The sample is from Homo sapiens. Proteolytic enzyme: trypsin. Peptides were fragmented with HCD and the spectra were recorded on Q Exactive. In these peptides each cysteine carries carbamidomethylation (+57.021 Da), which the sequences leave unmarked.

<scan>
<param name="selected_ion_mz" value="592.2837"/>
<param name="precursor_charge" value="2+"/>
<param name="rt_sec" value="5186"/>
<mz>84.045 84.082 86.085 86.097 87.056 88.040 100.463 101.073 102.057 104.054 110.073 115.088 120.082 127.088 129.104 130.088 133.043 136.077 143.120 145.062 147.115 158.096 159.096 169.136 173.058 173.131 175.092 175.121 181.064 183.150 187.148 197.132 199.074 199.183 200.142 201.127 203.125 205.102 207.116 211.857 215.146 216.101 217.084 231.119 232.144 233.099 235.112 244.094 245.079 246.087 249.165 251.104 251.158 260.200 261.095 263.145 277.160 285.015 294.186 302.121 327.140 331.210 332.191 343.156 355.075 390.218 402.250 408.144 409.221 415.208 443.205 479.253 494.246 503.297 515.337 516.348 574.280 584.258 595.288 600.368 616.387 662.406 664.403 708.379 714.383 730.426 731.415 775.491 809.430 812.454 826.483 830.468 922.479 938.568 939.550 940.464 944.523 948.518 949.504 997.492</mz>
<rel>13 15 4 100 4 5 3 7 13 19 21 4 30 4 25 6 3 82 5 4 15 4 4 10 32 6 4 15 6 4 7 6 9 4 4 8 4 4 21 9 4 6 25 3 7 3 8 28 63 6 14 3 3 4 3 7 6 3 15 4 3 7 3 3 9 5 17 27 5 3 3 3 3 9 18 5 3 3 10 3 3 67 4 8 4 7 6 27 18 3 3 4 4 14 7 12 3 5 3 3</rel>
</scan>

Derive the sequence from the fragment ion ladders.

At charge 2+, a precursor m/z of 592.2837 gives a neutral mass of 1182.553 Da.

y ions: C-terminus first, starting mass water plus a proton (19.018):
y1 147.115: +128.097 = K
y2 294.186: +147.071 = F
y3 409.221: +115.035 = D
y4 595.288: +186.067 = W
y5 708.379: +113.091 = L/I
y6 809.430: +101.051 = T
y7 940.464: +131.034 = M
From the last y ion to the whole peptide (MH+): 243.10 = a gap, perhaps D + Q, or E + N, or G + W

b ions: N-terminus first, starting mass one proton (1.007):
b2 173.058: +172.051 = a gap, perhaps D + G
b3 244.094: +71.036 = A

The steps fix <gap 172.051>AMTLWDFK, where a mass stands for residues that they leave open. L = Leu or Ile.

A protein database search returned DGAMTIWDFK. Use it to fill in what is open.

Gap 172.051 -> DG (172.048)
Its calculated mass is 1182.538 Da, and the precursor gives 1182.553.

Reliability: high
Marked peaks: 84.082 imm(K-NH3) | 86.097 imm(L/I) | 88.040 a1 | 104.054 imm(M) | 120.082 imm(F) | 129.104 y1-H2O | 130.088 y1-NH3 | 145.062 a2 | 147.115 y1 | 159.096 imm(W) | 173.058 b2 | 216.101 a3 | 244.094 b3 | 277.160 y2-NH3 | 294.186 y2 | 409.221 y3 | 595.288 y4 | 708.379 y5 | 809.430 y6 | 940.464 y7